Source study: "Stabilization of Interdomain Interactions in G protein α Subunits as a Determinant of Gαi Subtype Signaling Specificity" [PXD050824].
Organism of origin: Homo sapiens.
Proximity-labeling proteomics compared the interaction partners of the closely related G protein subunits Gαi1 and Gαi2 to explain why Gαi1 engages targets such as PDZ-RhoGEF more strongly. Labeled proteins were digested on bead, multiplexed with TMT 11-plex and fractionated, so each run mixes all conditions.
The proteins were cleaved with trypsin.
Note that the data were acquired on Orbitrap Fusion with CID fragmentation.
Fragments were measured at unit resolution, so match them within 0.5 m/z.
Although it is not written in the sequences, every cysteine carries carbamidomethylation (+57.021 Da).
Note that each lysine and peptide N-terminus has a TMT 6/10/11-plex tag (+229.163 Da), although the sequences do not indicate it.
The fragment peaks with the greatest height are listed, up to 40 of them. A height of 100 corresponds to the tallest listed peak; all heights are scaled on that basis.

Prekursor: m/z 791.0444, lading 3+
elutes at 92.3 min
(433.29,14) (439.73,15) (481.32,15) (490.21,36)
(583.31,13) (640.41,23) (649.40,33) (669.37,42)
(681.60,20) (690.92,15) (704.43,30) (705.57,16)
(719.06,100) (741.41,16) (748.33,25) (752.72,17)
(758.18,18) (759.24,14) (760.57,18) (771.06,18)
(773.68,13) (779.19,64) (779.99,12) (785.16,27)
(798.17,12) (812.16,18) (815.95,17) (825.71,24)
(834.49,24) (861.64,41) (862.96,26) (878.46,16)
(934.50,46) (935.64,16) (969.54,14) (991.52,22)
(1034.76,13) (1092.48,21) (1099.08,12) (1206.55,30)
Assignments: b6++ 439.73, b7++ 490.21, b8++ 583.31, b9++ 640.41, b10++ 690.92, y6 704.43, y6 iso1 705.57, b11++ 719.06, b5 741.41, precursor-H2O+++ 785.16, y14++ 815.95, b13++ 834.49, b14++ 862.96, b6 878.46, y8 934.50, y8 iso1 935.64, y9 991.52, b17++ 1034.76, y10 1092.48, b18++ 1099.08, y11 1206.55
Top hit: SSSSYHTWNTGTEGPFVER (almost certain, 99%)
Monoisotopic mass: 2370.1079 Da
Mass error: +1.4 ppm
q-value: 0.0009
Protein: Gem-associated protein 5 (GEMIN5, Q8TEQ6)
Protein positions: 1141-1159
Taxon: Homo sapiens
Observed mass: 2370.111 Da
Order not fixed by the main ion series: S1-Y5, T12-E13, P15-V17